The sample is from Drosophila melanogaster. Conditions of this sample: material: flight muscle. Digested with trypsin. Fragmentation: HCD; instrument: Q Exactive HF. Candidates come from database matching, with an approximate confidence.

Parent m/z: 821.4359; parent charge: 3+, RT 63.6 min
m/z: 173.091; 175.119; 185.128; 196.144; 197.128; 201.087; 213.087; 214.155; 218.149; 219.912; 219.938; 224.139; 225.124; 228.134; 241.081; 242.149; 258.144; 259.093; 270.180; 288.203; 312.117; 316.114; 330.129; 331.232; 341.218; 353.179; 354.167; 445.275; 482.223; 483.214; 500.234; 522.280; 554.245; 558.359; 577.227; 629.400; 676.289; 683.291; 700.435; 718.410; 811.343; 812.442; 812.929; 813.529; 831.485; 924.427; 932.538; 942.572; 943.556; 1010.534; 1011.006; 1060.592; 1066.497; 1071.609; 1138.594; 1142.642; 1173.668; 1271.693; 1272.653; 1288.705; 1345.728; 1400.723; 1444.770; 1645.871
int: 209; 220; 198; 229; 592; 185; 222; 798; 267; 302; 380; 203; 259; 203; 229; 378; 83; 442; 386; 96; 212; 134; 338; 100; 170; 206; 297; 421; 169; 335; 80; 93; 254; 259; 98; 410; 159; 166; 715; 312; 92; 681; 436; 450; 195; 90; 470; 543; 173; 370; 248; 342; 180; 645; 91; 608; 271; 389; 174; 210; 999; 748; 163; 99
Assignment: GVLATPDYSNVGDLQTLNMK[Carbamidomethyl]LR
Est. probability: 0.40
Measured neutral mass: 2461.286 Da
Peak assignments: {"1345.73": "y11", "932.54": "y7", "270.18": "b3", "1060.59": "y8", "718.41": "y5", "1173.67": "y9", "1011.01": "y17++", "175.12": "y1", "1288.71": "y10", "831.49": "y6", "341.22": "b4", "676.29": "internal PDYSNV", "1645.87": "y14", "577.23": "internal PDYSN", "288.20": "y2", "522.28": "y8-NH3++"}